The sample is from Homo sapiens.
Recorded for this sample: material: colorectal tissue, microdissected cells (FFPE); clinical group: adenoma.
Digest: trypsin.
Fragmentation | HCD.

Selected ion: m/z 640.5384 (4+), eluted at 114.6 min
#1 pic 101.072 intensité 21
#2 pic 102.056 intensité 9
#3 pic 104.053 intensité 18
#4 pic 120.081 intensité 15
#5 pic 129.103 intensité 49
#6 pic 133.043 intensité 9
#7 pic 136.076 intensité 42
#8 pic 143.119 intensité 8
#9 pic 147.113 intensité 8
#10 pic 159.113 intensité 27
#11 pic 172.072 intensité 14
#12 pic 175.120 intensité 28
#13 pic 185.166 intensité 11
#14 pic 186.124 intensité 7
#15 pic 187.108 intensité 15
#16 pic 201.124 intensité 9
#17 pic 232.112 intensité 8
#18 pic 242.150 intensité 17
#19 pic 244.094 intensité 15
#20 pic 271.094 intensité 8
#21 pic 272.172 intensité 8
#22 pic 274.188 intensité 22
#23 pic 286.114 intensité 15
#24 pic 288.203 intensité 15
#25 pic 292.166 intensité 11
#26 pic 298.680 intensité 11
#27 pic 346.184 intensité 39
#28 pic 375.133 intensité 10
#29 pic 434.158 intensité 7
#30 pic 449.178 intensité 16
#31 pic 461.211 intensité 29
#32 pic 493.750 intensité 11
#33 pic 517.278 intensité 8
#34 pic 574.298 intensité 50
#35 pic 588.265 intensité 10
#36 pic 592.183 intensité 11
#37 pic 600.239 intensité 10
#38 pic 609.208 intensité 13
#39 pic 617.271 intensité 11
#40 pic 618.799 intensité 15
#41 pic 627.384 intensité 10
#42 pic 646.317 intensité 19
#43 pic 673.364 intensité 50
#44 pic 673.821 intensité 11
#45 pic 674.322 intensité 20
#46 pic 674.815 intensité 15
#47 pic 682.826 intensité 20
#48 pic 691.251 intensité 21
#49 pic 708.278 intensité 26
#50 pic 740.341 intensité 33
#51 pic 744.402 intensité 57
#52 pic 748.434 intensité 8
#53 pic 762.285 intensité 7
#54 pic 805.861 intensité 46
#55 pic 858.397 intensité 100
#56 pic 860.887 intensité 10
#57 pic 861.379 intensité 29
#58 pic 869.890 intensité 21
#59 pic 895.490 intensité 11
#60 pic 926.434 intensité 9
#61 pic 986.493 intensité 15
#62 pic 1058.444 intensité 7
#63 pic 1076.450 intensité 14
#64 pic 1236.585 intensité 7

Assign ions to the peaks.
y7+	858.397
y13++	805.861
imm. Y	136.076
y12++	740.341
y14-NH3++	861.379
y1+	175.120
b6+	708.278
y2+	274.188
imm. Q	101.072
b6-NH3+	691.251
y14++	869.890
y11++	682.826
y5+	646.317
imm. M	104.053
internal LQ	242.150
b4+	449.178
b3+	286.114
y8+	986.493
y10++	618.799
internal DQ	244.094
b2+	172.072
b5+	609.208
internal YK	292.166
b5-NH3+	592.183
y11-H2O++	673.821
y8++	493.750
y14-H2O++	860.887
internal QMD	375.133
imm. E	102.056
imm. C(cam)	133.043
y15++	926.434
y4+	517.278
y10+	1236.585

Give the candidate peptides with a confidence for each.
NGNYC[Carbamidomethyl]VLQMDQSYKPDENEVR [0.99]
Another precursor seems to contribute: SVGDNSSDLSNVAVIDGNR, 3+, precursor 640.31. Ions: b2+ 187.108, y3+ 346.184, y4+ 461.211, y5+ 574.298, y6+ 673.364, y7+ 744.402, b11+ 1076.450